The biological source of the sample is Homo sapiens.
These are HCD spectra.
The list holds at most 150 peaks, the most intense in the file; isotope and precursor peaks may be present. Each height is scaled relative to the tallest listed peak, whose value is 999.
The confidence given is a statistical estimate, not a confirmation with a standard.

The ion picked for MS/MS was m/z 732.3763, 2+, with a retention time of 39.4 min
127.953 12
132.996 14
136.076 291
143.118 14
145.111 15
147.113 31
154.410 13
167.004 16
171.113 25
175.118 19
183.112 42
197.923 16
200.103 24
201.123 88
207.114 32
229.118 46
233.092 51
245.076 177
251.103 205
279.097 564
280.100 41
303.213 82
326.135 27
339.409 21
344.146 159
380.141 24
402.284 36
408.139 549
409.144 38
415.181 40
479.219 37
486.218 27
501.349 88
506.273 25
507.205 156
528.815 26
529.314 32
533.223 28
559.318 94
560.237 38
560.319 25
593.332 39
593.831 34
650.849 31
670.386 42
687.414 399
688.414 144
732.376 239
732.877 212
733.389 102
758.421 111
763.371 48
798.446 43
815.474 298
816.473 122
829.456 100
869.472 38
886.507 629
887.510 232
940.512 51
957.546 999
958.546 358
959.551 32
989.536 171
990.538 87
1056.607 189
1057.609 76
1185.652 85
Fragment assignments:
147.113 y_1
303.213 y_2
402.284 y_3
501.349 y_4
687.414 y_6
815.474 y_7
886.507 y_8
957.546 y_9
1056.607 y_10
528.815 y_10^2+
1185.652 y_11
593.332 y_11^2+
650.849 y_12^2+
279.097 b_2
408.139 b_3
507.205 b_4
670.386 y_6-NH3
798.446 y_7-NH3
869.472 y_8-NH3
940.512 y_9-NH3
560.237 b_5-H2O
251.103 a_2
380.141 a_3
732.376 precursor^2+
143.118 internal-VA-CO
171.113 internal-VA
200.103 internal-AQ
201.123 internal-EV-CO
229.118 internal-EV
245.076 internal-DE
326.135 internal-DEV-H2O
344.146 internal-DEV
415.181 internal-DEVA
136.076 Imm-Y
280.100 b_2 isotope
409.144 b_3 isotope
529.314 y_10^2+ isotope
593.831 y_11^2+ isotope
688.414 y_6 isotope
732.877 precursor^2+ isotope
816.473 y_7 isotope
887.510 y_8 isotope
958.546 y_9 isotope
959.551 y_9 2nd isotope
1057.609 y_10 isotope
Sequence: YDEVAAQGEVVRK (0.99)
Mods: none | Chemical formula: C63H102N18O22 | Precursor mass error: -2.4 ppm | Matched intensity: 87% | Source protein: Bifunctional glutamate/proline--tRNA ligase (EPRS1, P07814) | Taxon: Homo sapiens | Neutral mass: 1462.738 Da